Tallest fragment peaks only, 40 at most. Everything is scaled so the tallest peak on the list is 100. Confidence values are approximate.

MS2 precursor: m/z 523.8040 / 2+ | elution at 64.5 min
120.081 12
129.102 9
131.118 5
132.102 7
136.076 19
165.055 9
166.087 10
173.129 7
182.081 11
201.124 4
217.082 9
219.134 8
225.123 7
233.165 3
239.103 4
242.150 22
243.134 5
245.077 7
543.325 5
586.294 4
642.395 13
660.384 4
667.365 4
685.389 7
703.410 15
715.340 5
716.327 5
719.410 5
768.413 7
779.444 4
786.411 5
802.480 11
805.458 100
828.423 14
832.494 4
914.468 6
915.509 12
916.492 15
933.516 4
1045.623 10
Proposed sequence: LQYVRPSAL
Certainty: 0.98
Other contenders: n/a
Monoisotopic mass: 1045.5920 Da
Intensity explained: 50%
Backbone bonds with an ion: 6 of 8
From protein: Dual oxidase maturation factor 2 (DUOXA2, Q1HG44)
Protein positions: 270-278
Residues the ladder does not order: P6-A8
Peak labels:
120.081 12 n/a
129.102 9 n/a
131.118 5 n/a
132.102 7 y_1
136.076 19 immonium Y
165.055 9 n/a
166.087 10 n/a
173.129 7 n/a
182.081 11 n/a
201.124 4 n/a
217.082 9 n/a
219.134 8 n/a
225.123 7 b_2-NH3
233.165 3 n/a
239.103 4 n/a
242.150 22 b_2
243.134 5 n/a
245.077 7 n/a
543.325 5 y_5
586.294 4 n/a
642.395 13 y_6
660.384 4 b_5
667.365 4 n/a
685.389 7 n/a
703.410 15 n/a
715.340 5 n/a
716.327 5 n/a
719.410 5 n/a
768.413 7 n/a
779.444 4 n/a
786.411 5 n/a
802.480 11 n/a
805.458 100 y_7
828.423 14 n/a
832.494 4 n/a
914.468 6 n/a
915.509 12 b_8
916.492 15 y_8-NH3
933.516 4 y_8
1045.623 10 n/a

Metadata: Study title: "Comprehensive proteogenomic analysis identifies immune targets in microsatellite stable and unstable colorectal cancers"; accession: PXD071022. Sample origin: Homo sapiens. Sample details: material: primary tumor tissue (colon); clinical group: colorectal adenocarcinoma; extract: HLA class I peptides (W6/32 immunoprecipitation). Digestion protocol: none (no protease). Instrument = Orbitrap Ascend.